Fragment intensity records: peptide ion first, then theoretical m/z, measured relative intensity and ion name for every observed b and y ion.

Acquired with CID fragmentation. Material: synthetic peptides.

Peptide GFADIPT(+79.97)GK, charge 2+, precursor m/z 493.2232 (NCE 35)
204.13 20 y2
205.10 390 b2
276.13 200 b3
385.15 70 y3
391.16 260 b4
464.71 100 y8^2+
482.20 999 y4
504.25 549 b5
595.29 200 y5
601.30 20 b6
710.31 440 y6
781.35 809 y7
782.31 240 b7
839.33 10 b8

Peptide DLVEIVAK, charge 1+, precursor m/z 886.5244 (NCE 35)
317.22 160 y3
328.19 190 b3
430.30 240 y4
457.23 789 b4
559.34 180 y5
570.31 999 b5
658.41 80 y6
669.38 679 b6
740.42 430 b7
771.50 390 y7

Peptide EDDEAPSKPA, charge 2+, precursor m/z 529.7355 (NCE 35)
187.11 100 y2
245.08 40 b2
315.20 30 y3
360.10 20 b3
402.23 30 y4
485.21 110 b9^2+
489.15 50 b4
499.29 999 y5
560.18 170 b5
570.32 140 y6
657.24 10 b6
699.37 20 y7
814.39 30 y8
872.36 100 b8

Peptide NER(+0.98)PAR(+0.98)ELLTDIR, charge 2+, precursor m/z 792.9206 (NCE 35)
244.09 30 b2
288.20 999 y2
365.73 20 y6^2+
401.18 120 b3
403.23 50 y3
428.20 10 b7^2+
504.28 100 y4
508.79 20 y8^2+
541.29 20 b9^2+
544.31 50 y9^2+
569.27 20 b5
591.81 20 b10^2+
592.84 180 y10^2+
617.36 120 y5
649.32 280 b11^2+
671.38 420 y11^2+
705.86 150 b12^2+
726.35 20 b6
730.45 210 y6
735.90 240 y12^2+
855.40 40 b7
859.49 130 y7
968.48 50 b8
1016.57 40 y8
1081.56 80 b9
1087.61 30 y9
1182.61 100 b10
1184.66 390 y10
1297.64 749 b11
1341.75 10 y11
1410.72 40 b12

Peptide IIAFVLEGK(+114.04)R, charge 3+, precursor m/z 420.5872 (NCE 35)
175.12 10 y1
227.18 160 b2
237.64 10 y3^2+
298.21 20 b3
302.16 20 y4^2+
358.71 40 y5^2+
408.24 40 y6^2+
445.28 10 b4
474.28 130 y3
481.77 60 y7^2+
517.29 999 y8^2+
544.35 80 b5
573.84 130 y9^2+
603.32 110 y4
657.43 30 b6
716.40 40 y5
815.47 10 y6

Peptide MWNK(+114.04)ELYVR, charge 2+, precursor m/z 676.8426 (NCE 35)
274.19 260 y2
318.13 300 b2
340.19 10 y5^2+
402.18 20 b5^2+
432.17 90 b3
437.25 929 y3
461.26 80 y6^2+
518.28 509 y7^2+
540.25 10 b7^2+
550.33 529 y4
589.79 10 b8^2+
611.32 699 y8^2+
679.38 30 y5
803.35 210 b5
916.43 519 b6
921.52 400 y6
1035.56 999 y7
1079.50 230 b7
1178.57 360 b8
1221.64 70 y8

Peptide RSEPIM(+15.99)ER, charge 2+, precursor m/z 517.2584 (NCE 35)
175.12 526 y1
235.62 53 b4^2+
244.14 421 b2
292.16 105 b5^2+
304.16 263 y2
331.17 315 y5^2+
365.68 158 b6^2+
373.18 789 b3
395.69 315 y6^2+
430.20 315 b7^2+
439.21 999 y7^2+
451.20 210 y3
564.28 210 y4
583.32 368 b5
661.33 894 y5
730.36 158 b6
790.38 263 y6
859.40 579 b7
877.41 421 y7

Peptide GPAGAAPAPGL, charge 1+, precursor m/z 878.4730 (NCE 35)
283.14 10 b4
286.18 400 y3
354.18 30 b5
357.21 20 y4
425.21 180 b6
454.27 679 y5
522.27 110 b7
525.30 210 y6
593.30 999 b8
596.34 20 y7
653.36 60 y8
690.36 70 b9
724.40 30 y9
747.38 120 b10
821.45 50 y10